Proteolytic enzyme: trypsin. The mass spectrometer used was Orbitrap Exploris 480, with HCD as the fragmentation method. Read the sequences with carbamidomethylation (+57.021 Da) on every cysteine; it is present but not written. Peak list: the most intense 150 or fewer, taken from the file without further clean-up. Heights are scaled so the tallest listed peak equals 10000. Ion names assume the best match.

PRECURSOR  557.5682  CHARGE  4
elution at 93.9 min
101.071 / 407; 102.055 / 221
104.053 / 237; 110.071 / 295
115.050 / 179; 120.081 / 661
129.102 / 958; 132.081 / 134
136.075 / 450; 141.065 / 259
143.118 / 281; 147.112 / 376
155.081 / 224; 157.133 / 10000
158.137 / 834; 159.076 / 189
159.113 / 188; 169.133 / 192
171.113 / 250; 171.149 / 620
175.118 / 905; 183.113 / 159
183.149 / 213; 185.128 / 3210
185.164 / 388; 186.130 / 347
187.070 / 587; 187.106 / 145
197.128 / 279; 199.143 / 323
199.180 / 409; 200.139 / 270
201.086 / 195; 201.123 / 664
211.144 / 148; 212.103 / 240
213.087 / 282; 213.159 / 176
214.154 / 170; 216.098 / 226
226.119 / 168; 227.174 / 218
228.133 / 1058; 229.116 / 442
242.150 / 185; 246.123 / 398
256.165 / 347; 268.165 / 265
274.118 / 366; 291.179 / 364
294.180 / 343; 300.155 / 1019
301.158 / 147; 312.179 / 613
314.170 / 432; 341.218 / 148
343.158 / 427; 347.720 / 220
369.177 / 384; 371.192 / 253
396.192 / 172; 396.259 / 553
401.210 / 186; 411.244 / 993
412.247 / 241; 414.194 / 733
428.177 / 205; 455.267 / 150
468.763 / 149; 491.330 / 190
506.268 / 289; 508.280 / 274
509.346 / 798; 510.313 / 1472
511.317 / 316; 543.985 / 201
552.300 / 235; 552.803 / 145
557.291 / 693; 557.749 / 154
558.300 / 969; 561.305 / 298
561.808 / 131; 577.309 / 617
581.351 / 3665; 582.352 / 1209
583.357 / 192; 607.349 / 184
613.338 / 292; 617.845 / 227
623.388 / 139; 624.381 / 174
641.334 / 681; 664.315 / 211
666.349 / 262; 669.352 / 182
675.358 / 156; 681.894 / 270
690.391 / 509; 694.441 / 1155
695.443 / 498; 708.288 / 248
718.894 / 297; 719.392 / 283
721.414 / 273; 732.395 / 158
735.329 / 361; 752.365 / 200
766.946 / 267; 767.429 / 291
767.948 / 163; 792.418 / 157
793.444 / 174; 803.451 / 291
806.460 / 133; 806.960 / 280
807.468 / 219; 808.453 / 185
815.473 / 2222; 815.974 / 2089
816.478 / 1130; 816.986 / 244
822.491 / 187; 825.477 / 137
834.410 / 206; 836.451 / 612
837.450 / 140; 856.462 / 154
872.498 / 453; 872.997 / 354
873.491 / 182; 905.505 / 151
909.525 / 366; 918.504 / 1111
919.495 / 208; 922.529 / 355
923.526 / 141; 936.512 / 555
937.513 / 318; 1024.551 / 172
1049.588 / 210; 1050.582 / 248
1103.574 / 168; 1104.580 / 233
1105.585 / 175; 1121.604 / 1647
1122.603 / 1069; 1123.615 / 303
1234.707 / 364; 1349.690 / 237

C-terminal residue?
Arginine [R].

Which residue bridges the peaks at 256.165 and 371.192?
The gap equals 115.027 and corresponds to aspartate (D), which has a residue mass of 115.027.

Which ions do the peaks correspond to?
175.118 → y1 +R
312.179 → y2 +H
411.244 → y3 +V
510.313 → y4 +V
581.351 → y5 +A
291.179 → y5^2
694.441 → y6 +I
347.720 → y6^2
822.491 → y7 +Q
909.525 → y8 +S
455.267 → y8^2
1024.551 → y9 +D
1121.604 → y10 +P
561.305 → y10^2
617.845 → y11^2 +L
681.894 → y12^2 +K
766.946 → y14^2 +GL
815.473 → y15^2 +P
543.985 → y15^3
872.498 → y16^2 +N
185.128 → b2 +AI
256.165 → b3 +A
371.192 → b4 +D
1104.580 → y10-NH3
552.300 → y10-H2O^2
806.460 → y15-H2O^2
806.960 → y15-NH3^2
157.133 → a2
143.118 → internal-GL-CO
155.081 → internal-PG
159.076 → internal-AD-CO
171.113 → internal-GL
171.149 → internal-VV-CO
183.149 → internal-LP-CO
187.070 → internal-AD
199.143 → internal-VV
200.139 → internal-LN-CO
201.123 → internal-DL-CO
211.144 → internal-LP
212.103 → internal-NP
213.087 → internal-PD
214.154 → internal-QI-CO
216.098 → internal-SQ
228.133 → internal-LN
229.116 → internal-DL
242.150 → internal-QI
268.165 → internal-PGL
300.155 → internal-IAD
343.158 → internal-DLN
396.259 → internal-PGLK
414.194 → internal-ADLN
428.177 → internal-PDSQ
509.346 → internal-PGLKL
101.071 → imm Q
110.071 → imm H
158.137 → a2 M+1
186.130 → b2 M+1
301.158 → internal-IAD M+1
412.247 → y3 M+1
511.317 → y4 M+1
552.803 → y10-H2O^2 M+1
561.808 → y10^2 M+1
582.352 → y5 M+1
583.357 → y5 M+2
695.443 → y6 M+1
807.468 → y15-NH3^2 M+1
815.974 → y15^2 M+1
816.478 → y15^2 M+2
816.986 → y15^2 M+3
872.997 → y16^2 M+1
873.491 → y16^2 M+2
1105.585 → y10-NH3 M+1
1122.603 → y10 M+1
1123.615 → y10 M+2

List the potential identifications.
AIADLNPGLKLPDSQIAVVHR - 99%

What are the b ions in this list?
b2, b3 and b4.

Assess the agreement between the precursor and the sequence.
Theory gives m/z 557.5694; the error is then -2.1 ppm.

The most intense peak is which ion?
The peak at m/z 157.133 is a2: the first 2 residues (AI), charge 1+, minus CO.

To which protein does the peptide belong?
Phosphate-binding protein PstS (RL1682, Q1MIN3, Rhizobium johnstonii), residues 169 to 189 (shared; other genes: 4).